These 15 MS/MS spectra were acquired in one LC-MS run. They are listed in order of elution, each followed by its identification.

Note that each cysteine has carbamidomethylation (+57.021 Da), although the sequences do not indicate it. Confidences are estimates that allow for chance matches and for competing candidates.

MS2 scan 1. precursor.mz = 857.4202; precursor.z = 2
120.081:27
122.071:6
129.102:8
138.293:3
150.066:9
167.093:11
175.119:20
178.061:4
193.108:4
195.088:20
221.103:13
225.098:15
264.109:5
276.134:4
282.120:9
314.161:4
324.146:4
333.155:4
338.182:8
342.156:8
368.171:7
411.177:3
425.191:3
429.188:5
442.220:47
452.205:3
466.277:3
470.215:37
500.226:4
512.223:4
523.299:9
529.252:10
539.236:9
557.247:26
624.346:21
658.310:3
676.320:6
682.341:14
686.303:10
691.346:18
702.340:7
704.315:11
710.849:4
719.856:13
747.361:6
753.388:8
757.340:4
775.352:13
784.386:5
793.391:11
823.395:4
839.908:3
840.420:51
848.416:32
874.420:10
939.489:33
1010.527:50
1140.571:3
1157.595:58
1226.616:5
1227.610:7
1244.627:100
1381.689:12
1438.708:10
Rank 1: GAFGHSFAVSETGKYR [confident]
Mods: none | Precursor error: -0.7 ppm | Bond coverage: 14 of 15 | Protein match: Peptidase, M56 family (RIL182_03227, C7G782)
Fragment ions: immonium F = 120.081, GH-CO internal = 167.093, y1 = 175.119, GH internal = 195.088, HS internal = 225.098, GHS-H2O internal = 264.109, b3 = 276.134, GHS internal = 282.120, b4 = 333.155, y2 = 338.182, FGH internal = 342.156, FGHS internal = 429.188, a5 = 442.220, b5-H2O = 452.205, y3 = 466.277, b5 = 470.215, y4 = 523.299, a6 = 529.252, b6-H2O = 539.236, b6 = 557.247, y5 = 624.346, a7 = 676.320, y12-H2O++ = 682.341, b7-H2O = 686.303, y12++ = 691.346, b7 = 704.315, y13-H2O++ = 710.849, y13++ = 719.856, a8 = 747.361, y6 = 753.388, b8-H2O = 757.340, b8 = 775.352, y14-H2O++ = 784.386, y14++ = 793.391, y7-NH3 = 823.395, y7 = 840.420, precursor-H2O++ = 848.416, b9 = 874.420, y8 = 939.489, y9 = 1010.527, y10-NH3 = 1140.571, y10 = 1157.595, y11-H2O = 1226.616, y11-NH3 = 1227.610, y11 = 1244.627, y12 = 1381.689, y13 = 1438.708

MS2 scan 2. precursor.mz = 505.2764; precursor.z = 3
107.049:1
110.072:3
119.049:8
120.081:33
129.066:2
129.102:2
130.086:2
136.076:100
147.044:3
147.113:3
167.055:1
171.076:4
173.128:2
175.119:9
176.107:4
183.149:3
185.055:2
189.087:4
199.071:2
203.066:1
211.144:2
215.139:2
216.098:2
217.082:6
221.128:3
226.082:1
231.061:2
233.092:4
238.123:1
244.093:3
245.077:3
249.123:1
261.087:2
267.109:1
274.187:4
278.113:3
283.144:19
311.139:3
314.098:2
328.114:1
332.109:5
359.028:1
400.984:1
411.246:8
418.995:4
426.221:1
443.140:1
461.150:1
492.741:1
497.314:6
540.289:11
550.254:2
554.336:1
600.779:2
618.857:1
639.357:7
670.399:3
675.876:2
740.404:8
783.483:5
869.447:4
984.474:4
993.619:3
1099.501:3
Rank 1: YNENPIIGRNPVK [confident]
Mods: none | Precursor error: +1.6 ppm | Bond coverage: 7 of 12 | Protein match: Beta-1,4-mannooligosaccharide phosphorylase (RIL182_01100, C7G6G1)
Fragment ions: y1-H2O = 129.102, y1-NH3 = 130.086, immonium Y = 136.076, y1 = 147.113, b2-NH3 = 261.087, b2 = 278.113, y9++ = 497.314, y10++ = 554.336, y11++ = 618.857, y6 = 670.399, y12++ = 675.876, y7 = 783.483, y9 = 993.619
Probably mixed in: YFTDDETVEHVR, charge 3, m/z 504.23; its peaks: y1 = 175.119, y2 = 274.187, b2 = 311.139, y3 = 411.246, y4 = 540.289, y5 = 639.357, y6 = 740.404, y7 = 869.447, y8 = 984.474, y9 = 1099.501

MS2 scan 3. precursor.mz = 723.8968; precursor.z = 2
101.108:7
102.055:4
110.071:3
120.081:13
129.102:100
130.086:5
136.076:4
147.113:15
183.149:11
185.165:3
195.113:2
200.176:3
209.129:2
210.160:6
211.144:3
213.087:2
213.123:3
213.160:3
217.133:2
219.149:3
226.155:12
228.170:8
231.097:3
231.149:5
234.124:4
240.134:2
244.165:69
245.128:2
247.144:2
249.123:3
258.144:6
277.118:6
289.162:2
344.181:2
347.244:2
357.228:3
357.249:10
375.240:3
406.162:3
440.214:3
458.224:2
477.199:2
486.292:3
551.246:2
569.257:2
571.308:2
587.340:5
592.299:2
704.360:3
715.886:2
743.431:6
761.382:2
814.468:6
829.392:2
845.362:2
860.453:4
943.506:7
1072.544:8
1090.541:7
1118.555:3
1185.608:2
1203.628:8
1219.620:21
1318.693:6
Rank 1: KVFEEAGVTELPK [confident]
Mods: none | Precursor error: +1.7 ppm | Bond coverage: 12 of 12 | Protein match: ABC transporter, solute-binding protein (msmE, C7G6G6)
Fragment ions: a1 = 101.108, immonium E = 102.055, immonium F = 120.081, y1-H2O = 129.102, y1-NH3 = 130.086, y1 = 147.113, a2 = 200.176, b2-H2O = 210.160, b2-NH3 = 211.144, TE-H2O internal = 213.087, VF-CO internal = 219.149, y2-H2O = 226.155, b2 = 228.170, TE internal = 231.097, GVT-H2O internal = 240.134, y2 = 244.165, VF internal = 247.144, FE-CO internal = 249.123, GVT internal = 258.144, FE internal = 277.118, TEL internal = 344.181, a3 = 347.244, b3-H2O = 357.228, y3 = 357.249, b3 = 375.240, FEE internal = 406.162, FEEA internal = 477.199, y4 = 486.292, y5 = 587.340, b6 = 704.360, y7 = 743.431, b7 = 761.382, y8 = 814.468, b8 = 860.453, y9 = 943.506, y10 = 1072.544, b10 = 1090.541, b11-H2O = 1185.608, b11 = 1203.628, y11 = 1219.620, y12 = 1318.693

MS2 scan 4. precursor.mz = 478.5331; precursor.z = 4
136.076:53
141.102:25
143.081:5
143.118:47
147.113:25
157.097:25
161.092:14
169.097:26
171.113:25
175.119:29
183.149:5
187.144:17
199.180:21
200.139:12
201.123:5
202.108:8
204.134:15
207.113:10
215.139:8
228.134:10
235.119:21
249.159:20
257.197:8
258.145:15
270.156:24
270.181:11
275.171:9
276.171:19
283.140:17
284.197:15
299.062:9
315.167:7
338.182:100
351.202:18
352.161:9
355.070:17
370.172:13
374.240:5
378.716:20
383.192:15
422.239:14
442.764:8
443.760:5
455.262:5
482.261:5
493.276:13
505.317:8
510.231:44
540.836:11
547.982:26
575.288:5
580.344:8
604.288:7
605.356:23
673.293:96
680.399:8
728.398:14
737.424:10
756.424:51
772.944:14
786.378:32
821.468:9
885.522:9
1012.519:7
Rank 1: GVIPANSIFKKPGEVVQK [confident]
Mods: none | Precursor error: +2.3 ppm | Bond coverage: 11 of 17
Fragment ions: y1 = 147.113, b2 = 157.097, y2-NH3 = 258.145, b3 = 270.181, y2 = 275.171, PAN internal = 283.140, NSI internal = 315.167, PANS internal = 370.172, y3 = 374.240, y7++ = 378.716, PGEV internal = 383.192, y8++ = 442.764, PGEVV internal = 482.261, y15+++ = 547.982, y10++ = 580.344, y12++ = 680.399, y13++ = 737.424, y7 = 756.424, y14++ = 772.944, y15++ = 821.468

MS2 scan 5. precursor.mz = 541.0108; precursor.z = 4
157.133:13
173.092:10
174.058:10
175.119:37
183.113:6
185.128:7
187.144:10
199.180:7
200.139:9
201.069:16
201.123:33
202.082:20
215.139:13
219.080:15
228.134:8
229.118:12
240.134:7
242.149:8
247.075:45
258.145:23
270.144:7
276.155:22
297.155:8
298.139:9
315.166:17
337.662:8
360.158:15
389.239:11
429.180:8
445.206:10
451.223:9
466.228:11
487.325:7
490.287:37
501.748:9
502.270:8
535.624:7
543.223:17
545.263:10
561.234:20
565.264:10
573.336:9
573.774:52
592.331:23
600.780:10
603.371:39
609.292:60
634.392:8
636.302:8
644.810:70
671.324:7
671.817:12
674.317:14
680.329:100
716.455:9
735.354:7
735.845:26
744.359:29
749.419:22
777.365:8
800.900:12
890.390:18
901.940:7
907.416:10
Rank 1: MDLSNLQAAAGSAHSDNFRR [confident]
Mods: none | Precursor error: +0.5 ppm | Bond coverage: 13 of 19 | Protein match: Large ribosomal subunit protein uL15 (rplO, C7GCY5)
Fragment ions: y1 = 175.119, LS-H2O internal = 183.113, NL-CO internal = 200.139, LS internal = 201.123, SN internal = 202.082, a2 = 219.080, NL internal = 228.134, DL internal = 229.118, LQ internal = 242.149, b2 = 247.075, LSN-H2O internal = 297.155, LSN internal = 315.166, b3 = 360.158, b4-H2O = 429.180, y17++++ = 451.223, y7++ = 466.228, y8++ = 501.748, b5-H2O = 543.223, y9++ = 545.263, b5 = 561.234, y10-NH3++ = 565.264, y10++ = 573.774, y4 = 592.331, y11-NH3++ = 600.780, y11++ = 609.292, y12-NH3++ = 636.302, y12++ = 644.810, y13-H2O++ = 671.324, y13-NH3++ = 671.817, b6 = 674.317, y13++ = 680.329, y14-H2O++ = 735.354, y14-NH3++ = 735.845, y14++ = 744.359, y6-NH3 = 777.365, y15++ = 800.900
Probably mixed in: QYKVSEGDIITIEK, charge 3, m/z 541.63; its peaks: y2 = 276.155, y3 = 389.239, y4 = 490.287, y5 = 603.371, y6 = 716.455, b8 = 907.416

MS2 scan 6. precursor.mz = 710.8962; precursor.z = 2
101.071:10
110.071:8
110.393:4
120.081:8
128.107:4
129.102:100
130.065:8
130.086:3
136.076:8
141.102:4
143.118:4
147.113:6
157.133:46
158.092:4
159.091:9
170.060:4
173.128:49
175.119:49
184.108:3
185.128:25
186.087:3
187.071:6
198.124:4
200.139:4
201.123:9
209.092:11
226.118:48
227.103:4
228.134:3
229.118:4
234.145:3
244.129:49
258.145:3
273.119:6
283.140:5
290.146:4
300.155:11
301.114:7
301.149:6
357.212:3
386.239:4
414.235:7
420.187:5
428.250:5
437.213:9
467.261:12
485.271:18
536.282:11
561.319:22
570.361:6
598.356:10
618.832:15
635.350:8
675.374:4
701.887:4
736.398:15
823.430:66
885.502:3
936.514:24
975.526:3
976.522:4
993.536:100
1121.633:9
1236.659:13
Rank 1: ALDKGISTVVFDR [confident]
Mods: none | Precursor error: +4.0 ppm | Bond coverage: 12 of 12 | Protein match: Large ribosomal subunit protein uL18 (rplR, C7GCY8)
Fragment ions: immonium F = 120.081, a2 = 157.133, y1-NH3 = 158.092, IS-CO internal = 173.128, y1 = 175.119, b2 = 185.128, IS internal = 201.123, LD internal = 229.118, DK internal = 244.129, GIS internal = 258.145, y2-NH3 = 273.119, y2 = 290.146, b3 = 300.155, DKG internal = 301.149, LDK internal = 357.212, KGIS internal = 386.239, LDKG internal = 414.235, y3-NH3 = 420.187, b4 = 428.250, y3 = 437.213, b5-H2O = 467.261, b5 = 485.271, y4 = 536.282, y10++ = 561.319, a6 = 570.361, b6 = 598.356, y11++ = 618.832, y5 = 635.350, y12++ = 675.374, precursor-H2O++ = 701.887, y6 = 736.398, y7 = 823.430, b9 = 885.502, y8 = 936.514, y9-H2O = 975.526, y9 = 993.536, y10 = 1121.633, y11 = 1236.659

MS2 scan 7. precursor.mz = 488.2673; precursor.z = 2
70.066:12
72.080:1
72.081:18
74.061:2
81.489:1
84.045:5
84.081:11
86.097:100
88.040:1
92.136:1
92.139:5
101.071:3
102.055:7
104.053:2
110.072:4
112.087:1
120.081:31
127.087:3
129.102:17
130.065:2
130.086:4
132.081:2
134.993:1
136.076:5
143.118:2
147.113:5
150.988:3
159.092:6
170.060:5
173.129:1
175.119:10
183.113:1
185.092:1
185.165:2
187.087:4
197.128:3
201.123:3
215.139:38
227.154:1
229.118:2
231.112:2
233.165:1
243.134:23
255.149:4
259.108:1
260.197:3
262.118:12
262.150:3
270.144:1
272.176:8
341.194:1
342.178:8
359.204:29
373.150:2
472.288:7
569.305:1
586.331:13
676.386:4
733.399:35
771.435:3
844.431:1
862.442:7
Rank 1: LEFNIPSR [confident]
Mods: none | Precursor error: +1.6 ppm | Bond coverage: 7 of 7 | Protein match: Large ribosomal subunit assembly factor BipA (typA, C7GAI9)
Fragment ions: immonium P = 70.066, immonium E-H2O = 84.045, immonium L/I = 86.097, immonium E = 102.055, immonium R-NH3 = 112.087, immonium F = 120.081, y1 = 175.119, PS internal = 185.092, a2 = 215.139, b2 = 243.134, FN internal = 262.118, y2 = 262.150, y3-H2O = 341.194, y3-NH3 = 342.178, y3 = 359.204, y4 = 472.288, y5-NH3 = 569.305, y5 = 586.331, y6 = 733.399, y7-H2O = 844.431, y7 = 862.442

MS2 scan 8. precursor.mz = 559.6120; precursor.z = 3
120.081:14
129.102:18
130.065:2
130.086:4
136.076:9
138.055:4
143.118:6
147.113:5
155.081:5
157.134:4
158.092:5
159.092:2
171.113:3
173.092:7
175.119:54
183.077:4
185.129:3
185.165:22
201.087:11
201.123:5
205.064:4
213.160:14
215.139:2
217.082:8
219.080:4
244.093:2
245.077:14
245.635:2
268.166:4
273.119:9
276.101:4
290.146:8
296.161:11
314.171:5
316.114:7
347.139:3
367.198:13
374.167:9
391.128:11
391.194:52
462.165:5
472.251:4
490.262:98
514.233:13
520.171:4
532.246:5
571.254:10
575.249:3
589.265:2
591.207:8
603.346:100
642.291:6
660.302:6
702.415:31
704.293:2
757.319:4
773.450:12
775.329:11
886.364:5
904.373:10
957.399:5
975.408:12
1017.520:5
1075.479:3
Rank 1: EALAM(+15.99)GADEAVLVTDR [confident]
Mods: oxidation on M5 | Precursor error: +3.3 ppm | Bond coverage: 13 of 15 | Protein match: Electron transfer flavoprotein small subunit (carD, C7G574)
Fragment ions: AV-CO internal = 143.118, AL-CO internal = 157.134, y1-NH3 = 158.092, AV internal = 171.113, a2 = 173.092, y1 = 175.119, b2-H2O = 183.077, AL internal = 185.129, VL-CO internal = 185.165, b2 = 201.087, VT internal = 201.123, M(+15.99)G internal = 205.064, VL internal = 213.160, TD internal = 217.082, AM(+15.99) internal = 219.080, GAD internal = 244.093, DE internal = 245.077, y4++ = 245.635, y2-NH3 = 273.119, AM(+15.99)G internal = 276.101, y2 = 290.146, b3-H2O = 296.161, b3 = 314.171, ADE internal = 316.114, AM(+15.99)GA internal = 347.139, b4-H2O = 367.198, y3-NH3 = 374.167, M(+15.99)GAD internal = 391.128, y3 = 391.194, y4-H2O = 472.251, y4 = 490.262, b5-H2O = 514.233, b5 = 532.246, b6-H2O = 571.254, b6 = 589.265, y5 = 603.346, b7-H2O = 642.291, b7 = 660.302, y6 = 702.415, b8-H2O = 757.319, y7 = 773.450, b8 = 775.329, b9-H2O = 886.364, b9 = 904.373, b10-H2O = 957.399, b10 = 975.408, y9 = 1017.520

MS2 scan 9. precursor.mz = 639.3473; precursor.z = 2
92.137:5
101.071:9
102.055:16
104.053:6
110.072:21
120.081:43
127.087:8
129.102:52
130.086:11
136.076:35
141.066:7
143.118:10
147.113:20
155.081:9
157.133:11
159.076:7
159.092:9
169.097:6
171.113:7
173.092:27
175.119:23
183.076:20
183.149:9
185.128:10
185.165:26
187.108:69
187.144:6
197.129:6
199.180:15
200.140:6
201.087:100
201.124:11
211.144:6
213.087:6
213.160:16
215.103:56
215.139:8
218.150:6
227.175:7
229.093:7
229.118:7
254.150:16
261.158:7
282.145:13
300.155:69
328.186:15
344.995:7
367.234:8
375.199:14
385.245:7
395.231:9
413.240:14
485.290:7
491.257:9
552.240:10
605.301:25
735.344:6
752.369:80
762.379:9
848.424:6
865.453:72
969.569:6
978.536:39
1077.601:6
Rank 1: EAVILFNTNTR [confident]
Mods: none | Precursor error: +2.0 ppm | Bond coverage: 7 of 10 | Protein match: Peptidase C39-like domain-containing protein (RIL182_02822, C7GGI3)
Fragment ions: a1 = 102.055, immonium F = 120.081, AV-CO internal = 143.118, AV internal = 171.113, a2 = 173.092, y1 = 175.119, b2-H2O = 183.076, VI-CO internal = 185.165, IL-CO internal = 199.180, b2 = 201.087, VI internal = 213.160, IL internal = 227.175, LF internal = 261.158, b3-H2O = 282.145, b3 = 300.155, a4 = 385.245, b4-H2O = 395.231, b4 = 413.240, y4 = 491.257, y5 = 605.301, y6-NH3 = 735.344, y6 = 752.369, y7-NH3 = 848.424, y7 = 865.453, y8 = 978.536, y9 = 1077.601

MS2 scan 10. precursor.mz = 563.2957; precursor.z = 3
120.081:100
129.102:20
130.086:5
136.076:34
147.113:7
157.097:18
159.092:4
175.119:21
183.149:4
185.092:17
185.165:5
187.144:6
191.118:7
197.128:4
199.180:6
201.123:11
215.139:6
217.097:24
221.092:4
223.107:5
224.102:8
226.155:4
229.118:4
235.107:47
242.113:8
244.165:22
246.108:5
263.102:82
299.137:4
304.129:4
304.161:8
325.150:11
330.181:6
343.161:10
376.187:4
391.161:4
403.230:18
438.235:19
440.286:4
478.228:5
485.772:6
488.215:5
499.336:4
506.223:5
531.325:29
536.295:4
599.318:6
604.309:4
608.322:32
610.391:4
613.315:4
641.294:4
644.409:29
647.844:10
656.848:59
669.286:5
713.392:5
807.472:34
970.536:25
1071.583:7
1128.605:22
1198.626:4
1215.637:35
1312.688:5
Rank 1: FDLPSGTYYIKVER [confident]
Mods: none | Precursor error: +2.1 ppm | Bond coverage: 12 of 13
Fragment ions: immonium F = 120.081, immonium Y = 136.076, PS-CO internal = 157.097, y1 = 175.119, PS internal = 185.092, DL-CO internal = 201.123, PSG-H2O internal = 224.102, DL internal = 229.118, a2 = 235.107, PSG internal = 242.113, SGT internal = 246.108, b2 = 263.102, y2 = 304.161, PSGT internal = 343.161, b3 = 376.187, y3 = 403.230, y11+++ = 438.235, y7++ = 485.772, PSGTY internal = 506.223, y4 = 531.325, y8++ = 536.295, y10-H2O++ = 599.318, y10++ = 608.322, y5 = 644.409, y11-H2O++ = 647.844, y11++ = 656.848, PSGTYY internal = 669.286, y12++ = 713.392, y6 = 807.472, y7 = 970.536, y8 = 1071.583, y9 = 1128.605, y10 = 1215.637, y11 = 1312.688

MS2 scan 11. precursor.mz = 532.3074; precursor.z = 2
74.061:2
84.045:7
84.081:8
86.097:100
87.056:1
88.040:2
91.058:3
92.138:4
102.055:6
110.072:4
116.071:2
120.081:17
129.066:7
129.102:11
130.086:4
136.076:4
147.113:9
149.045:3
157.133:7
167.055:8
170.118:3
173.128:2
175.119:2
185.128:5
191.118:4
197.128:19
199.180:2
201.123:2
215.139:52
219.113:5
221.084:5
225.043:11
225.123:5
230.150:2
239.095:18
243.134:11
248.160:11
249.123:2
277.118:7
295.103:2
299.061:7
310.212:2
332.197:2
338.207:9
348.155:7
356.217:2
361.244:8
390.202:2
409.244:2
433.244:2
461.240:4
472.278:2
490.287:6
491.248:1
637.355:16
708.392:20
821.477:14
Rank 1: EILAFELTK [confident]
Mods: none | Precursor error: +3.9 ppm | Bond coverage: 7 of 8 | Protein match: Tyrosine--tRNA ligase (tyrS, C7GAW9)
Fragment ions: immonium T = 74.061, immonium E-H2O = 84.045, immonium K-NH3 = 84.081, immonium L/I = 86.097, a1 = 102.055, immonium F = 120.081, y1-H2O = 129.102, y1-NH3 = 130.086, y1 = 147.113, LA-CO internal = 157.133, LA internal = 185.128, AF-CO internal = 191.118, a2 = 215.139, AF internal = 219.113, b2-H2O = 225.123, y2-H2O = 230.150, b2 = 243.134, y2 = 248.160, FE-CO internal = 249.123, FE internal = 277.118, LAF internal = 332.197, b3-H2O = 338.207, AFE internal = 348.155, b3 = 356.217, y3 = 361.244, FEL internal = 390.202, b4-H2O = 409.244, LAFE internal = 461.240, y4-H2O = 472.278, y4 = 490.287, FELT internal = 491.248, y5 = 637.355, y6 = 708.392, y7 = 821.477

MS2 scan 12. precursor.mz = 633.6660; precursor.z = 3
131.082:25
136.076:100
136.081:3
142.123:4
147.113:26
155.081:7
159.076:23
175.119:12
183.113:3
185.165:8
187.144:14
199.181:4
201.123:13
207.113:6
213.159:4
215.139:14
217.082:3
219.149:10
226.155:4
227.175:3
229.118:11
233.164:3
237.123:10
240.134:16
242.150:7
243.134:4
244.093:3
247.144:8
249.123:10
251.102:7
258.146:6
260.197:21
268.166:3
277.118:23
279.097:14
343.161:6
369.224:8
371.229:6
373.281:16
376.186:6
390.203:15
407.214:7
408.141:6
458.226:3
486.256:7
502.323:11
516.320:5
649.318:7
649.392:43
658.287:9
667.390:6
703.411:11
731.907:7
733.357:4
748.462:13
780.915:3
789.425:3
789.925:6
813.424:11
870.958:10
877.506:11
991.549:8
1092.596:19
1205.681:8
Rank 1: GTYDEKLTNEVFELLK [confident]
Mods: none | Precursor error: +4.7 ppm | Bond coverage: 14 of 15
Fragment ions: a2 = 131.082, immonium Y = 136.076, y1 = 147.113, b2 = 159.076, y3++ = 187.144, LL-CO internal = 199.181, EV-CO internal = 201.123, LT internal = 215.139, VF-CO internal = 219.149, LL internal = 227.175, EV internal = 229.118, EK-H2O internal = 240.134, EL internal = 243.134, NE internal = 244.093, VF internal = 247.144, FE-CO internal = 249.123, YD-CO internal = 251.102, EK internal = 258.146, y2 = 260.197, FE internal = 277.118, YD internal = 279.097, NEV internal = 343.161, EKL internal = 371.229, y3 = 373.281, EVF internal = 376.186, FEL internal = 390.203, YDE internal = 408.141, LTNE internal = 458.226, DEKL internal = 486.256, y4 = 502.323, y5 = 649.392, y11++ = 667.390, y12++ = 731.907, y6 = 748.462, y13-NH3++ = 780.915, y13++ = 789.425, y14++ = 870.958, y7 = 877.506, y8 = 991.549, y9 = 1092.596, y10 = 1205.681

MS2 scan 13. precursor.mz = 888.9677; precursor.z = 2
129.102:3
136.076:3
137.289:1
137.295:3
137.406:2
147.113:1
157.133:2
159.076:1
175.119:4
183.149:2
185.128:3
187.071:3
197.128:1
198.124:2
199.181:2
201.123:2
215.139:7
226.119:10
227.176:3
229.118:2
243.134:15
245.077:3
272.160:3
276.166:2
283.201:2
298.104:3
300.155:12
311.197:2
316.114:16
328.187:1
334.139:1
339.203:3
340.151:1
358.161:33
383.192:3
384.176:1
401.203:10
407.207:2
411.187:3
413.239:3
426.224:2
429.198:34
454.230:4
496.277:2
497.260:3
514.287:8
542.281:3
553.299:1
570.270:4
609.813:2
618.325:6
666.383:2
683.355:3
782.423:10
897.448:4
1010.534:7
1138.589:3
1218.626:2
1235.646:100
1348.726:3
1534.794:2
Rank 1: LEDAIPQLDVLYMTR [confident]
Mods: none | Precursor error: +4.5 ppm | Bond coverage: 13 of 14 | Protein match: Aspartate carbamoyltransferase (pyrB, A0AAQ2UB41)
Fragment ions: immonium Y = 136.076, AI-CO internal = 157.133, DA-CO internal = 159.076, y1 = 175.119, AI internal = 185.128, DA internal = 187.071, PQ-CO internal = 198.124, LD-CO internal = 201.123, a2 = 215.139, PQ internal = 226.119, LD internal = 229.118, b2 = 243.134, ED internal = 245.077, y2 = 276.166, EDA-H2O internal = 298.104, DAI internal = 300.155, EDA internal = 316.114, LDV internal = 328.187, IPQ internal = 339.203, b3-H2O = 340.151, b3 = 358.161, a4 = 401.203, y3 = 407.207, b4-H2O = 411.187, b4 = 429.198, PQLD internal = 454.230, y8-NH3++ = 497.260, a5 = 514.287, b5 = 542.281, PQLDV internal = 553.299, y4 = 570.270, y10-NH3++ = 609.813, y10++ = 618.325, PQLDVL internal = 666.383, y5 = 683.355, y6 = 782.423, y7 = 897.448, y8 = 1010.534, y9 = 1138.589, y10-NH3 = 1218.626, y10 = 1235.646, y11 = 1348.726, y13 = 1534.794

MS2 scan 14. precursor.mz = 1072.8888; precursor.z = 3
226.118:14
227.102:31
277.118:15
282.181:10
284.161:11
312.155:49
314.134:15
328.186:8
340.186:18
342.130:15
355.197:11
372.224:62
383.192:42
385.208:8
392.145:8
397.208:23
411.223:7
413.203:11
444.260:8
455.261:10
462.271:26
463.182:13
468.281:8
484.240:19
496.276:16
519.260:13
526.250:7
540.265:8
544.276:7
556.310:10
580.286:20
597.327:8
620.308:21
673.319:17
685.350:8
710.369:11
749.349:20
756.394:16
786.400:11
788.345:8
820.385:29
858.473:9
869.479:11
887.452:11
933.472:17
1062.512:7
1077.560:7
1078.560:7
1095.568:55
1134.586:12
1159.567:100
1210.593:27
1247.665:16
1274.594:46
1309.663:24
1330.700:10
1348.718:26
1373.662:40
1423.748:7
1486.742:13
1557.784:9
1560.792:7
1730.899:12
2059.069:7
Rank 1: GIKYPIADFEITPDVAIVDPELAETM(+15.99)PQK [confident]
Mods: oxidation on M26 | Precursor error: +4.2 ppm | Bond coverage: 18 of 28 | Protein match: Alcohol dehydrogenase, iron-dependent (adhE, C7GES6)
Fragment ions: PQ internal = 226.118, PE internal = 227.102, FE internal = 277.118, b3-NH3 = 282.181, PDV internal = 312.155, TPD internal = 314.134, IVD internal = 328.186, PEL internal = 340.186, DPE internal = 342.130, y3-NH3 = 355.197, y3 = 372.224, PDVA internal = 383.192, DFE internal = 392.145, PIAD internal = 397.208, PELA internal = 411.223, TPDV internal = 413.203, b4-H2O = 444.260, y4-CH4SO = 455.261, b4 = 462.271, ADFE internal = 463.182, PDVAI internal = 496.276, y4 = 519.260, PELAE internal = 540.265, PIADF internal = 544.276, y5-CH4SO = 556.310, y10++ = 580.286, y5 = 620.308, PIADFE internal = 673.319, y6-CH4SO = 685.350, y6 = 749.349, y7-CH4SO = 756.394, y7 = 820.385, b8 = 858.473, y8 = 933.472, y9 = 1062.512, y10-CH4SO = 1095.568, b10 = 1134.586, y10 = 1159.567, y11-CH4SO = 1210.593, b11 = 1247.665, y11 = 1274.594, y12-CH4SO = 1309.663, b12-H2O = 1330.700, b12 = 1348.718, y12 = 1373.662, y13 = 1486.742, y14 = 1557.784, b14 = 1560.792, b16 = 1730.899

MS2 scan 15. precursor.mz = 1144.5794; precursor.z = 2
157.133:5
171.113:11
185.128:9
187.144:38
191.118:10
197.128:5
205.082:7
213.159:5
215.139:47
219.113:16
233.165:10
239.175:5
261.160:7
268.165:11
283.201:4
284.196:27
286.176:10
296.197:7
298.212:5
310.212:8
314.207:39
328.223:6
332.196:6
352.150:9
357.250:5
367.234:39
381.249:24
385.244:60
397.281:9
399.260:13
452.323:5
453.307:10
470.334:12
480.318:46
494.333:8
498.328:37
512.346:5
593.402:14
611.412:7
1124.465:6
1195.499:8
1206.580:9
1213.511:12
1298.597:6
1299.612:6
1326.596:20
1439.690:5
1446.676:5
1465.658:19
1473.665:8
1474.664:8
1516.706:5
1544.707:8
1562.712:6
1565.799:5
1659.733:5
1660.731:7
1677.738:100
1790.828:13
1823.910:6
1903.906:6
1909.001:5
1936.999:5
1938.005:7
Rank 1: TIVALLPDSGDRYYSTALFAD [confident]
Mods: none | Precursor error: +3.1 ppm | Bond coverage: 10 of 20 | Protein match: cysteine synthase (cysK, C7GAZ8)
Fragment ions: AL-CO internal = 157.133, VA internal = 171.113, AL internal = 185.128, a2 = 187.144, FA-CO internal = 191.118, b2-H2O = 197.128, y2 = 205.082, IV internal = 213.159, b2 = 215.139, FA internal = 219.113, LF-CO internal = 233.165, LF internal = 261.160, TAL-H2O internal = 268.165, IVA internal = 284.196, TAL internal = 286.176, b3-H2O = 296.197, ALL internal = 298.212, b3 = 314.207, ALF internal = 332.196, y3 = 352.150, a4 = 357.250, b4-H2O = 367.234, b4 = 385.244, IVAL internal = 397.281, a5 = 470.334, b5-H2O = 480.318, b5 = 498.328, b6-H2O = 593.402, b6 = 611.412, y10 = 1206.580, y13 = 1465.658, y15-H2O = 1659.733, y15-H2O iso1 = 1660.731, y15 = 1677.738, y16 = 1790.828, b17 = 1823.910, y17 = 1903.906, a18 = 1909.001, b18 = 1936.999, b18 iso1 = 1938.005

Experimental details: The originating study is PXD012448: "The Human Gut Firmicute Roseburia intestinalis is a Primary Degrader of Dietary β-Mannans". The sample is from Roseburia intestinalis L1-82. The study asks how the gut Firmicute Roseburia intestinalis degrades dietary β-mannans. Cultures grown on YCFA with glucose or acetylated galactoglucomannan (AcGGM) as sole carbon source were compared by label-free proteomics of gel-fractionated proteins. Recorded for this sample: strain: L1-82; genome: PRJNA30005; medium: YCFA with 0.5% acetylated galactoglucomannan; time: mid-exponential phase. Protein cleavage by trypsin. These are HCD spectra acquired on Q Exactive.